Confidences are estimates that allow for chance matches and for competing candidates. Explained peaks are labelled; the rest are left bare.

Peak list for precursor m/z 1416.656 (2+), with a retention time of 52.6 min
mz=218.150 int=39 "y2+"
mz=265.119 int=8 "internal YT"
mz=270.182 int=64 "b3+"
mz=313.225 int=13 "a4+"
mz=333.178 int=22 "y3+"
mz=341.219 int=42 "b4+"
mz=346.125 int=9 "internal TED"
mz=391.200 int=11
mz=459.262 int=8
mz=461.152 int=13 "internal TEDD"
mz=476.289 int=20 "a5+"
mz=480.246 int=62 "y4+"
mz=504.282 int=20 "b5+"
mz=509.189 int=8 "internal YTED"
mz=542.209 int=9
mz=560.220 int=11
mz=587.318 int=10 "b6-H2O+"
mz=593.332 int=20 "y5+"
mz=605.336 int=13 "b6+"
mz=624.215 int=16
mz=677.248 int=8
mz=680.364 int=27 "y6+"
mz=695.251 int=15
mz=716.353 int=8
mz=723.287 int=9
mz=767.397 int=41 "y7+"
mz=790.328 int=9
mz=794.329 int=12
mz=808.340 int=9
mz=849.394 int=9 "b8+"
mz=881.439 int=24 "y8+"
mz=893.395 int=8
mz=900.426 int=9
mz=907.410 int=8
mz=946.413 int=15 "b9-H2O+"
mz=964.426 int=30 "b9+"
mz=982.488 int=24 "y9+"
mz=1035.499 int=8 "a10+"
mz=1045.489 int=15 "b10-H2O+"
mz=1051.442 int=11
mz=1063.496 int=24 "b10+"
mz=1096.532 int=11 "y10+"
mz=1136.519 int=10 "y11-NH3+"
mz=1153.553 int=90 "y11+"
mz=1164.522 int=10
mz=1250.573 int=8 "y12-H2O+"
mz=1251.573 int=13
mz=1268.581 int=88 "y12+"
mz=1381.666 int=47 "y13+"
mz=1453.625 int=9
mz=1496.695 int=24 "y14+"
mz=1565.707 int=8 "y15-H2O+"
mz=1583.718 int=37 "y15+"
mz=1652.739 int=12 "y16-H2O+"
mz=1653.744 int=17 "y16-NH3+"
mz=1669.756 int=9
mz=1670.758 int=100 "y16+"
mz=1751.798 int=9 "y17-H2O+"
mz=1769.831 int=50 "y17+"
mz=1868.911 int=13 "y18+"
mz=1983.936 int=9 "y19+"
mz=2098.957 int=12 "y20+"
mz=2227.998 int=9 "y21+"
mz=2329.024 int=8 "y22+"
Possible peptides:
#1 GVLAYTEDDVVSSDLN[+0.9840]GNTNSSIFDAK - 0.99
Formula: C120H186N30O49
Calculated monoisotopic mass: 2831.2985 Da
Matched intensity: 85%
Backbone bonds with an ion: 23 of 26
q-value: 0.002
Taxon: Gibberella zeae
Precursor neutral mass: 2831.297 Da
Order not fixed by the main ion series: G1-L3, A26-K27

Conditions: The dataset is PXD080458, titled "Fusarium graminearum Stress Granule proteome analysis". The sample analysed here came from Fusarium graminearum. Conditions of this sample: extract: stress granule-enriched fraction. Cleavage enzyme: trypsin. Acquisition was done on Q Exactive.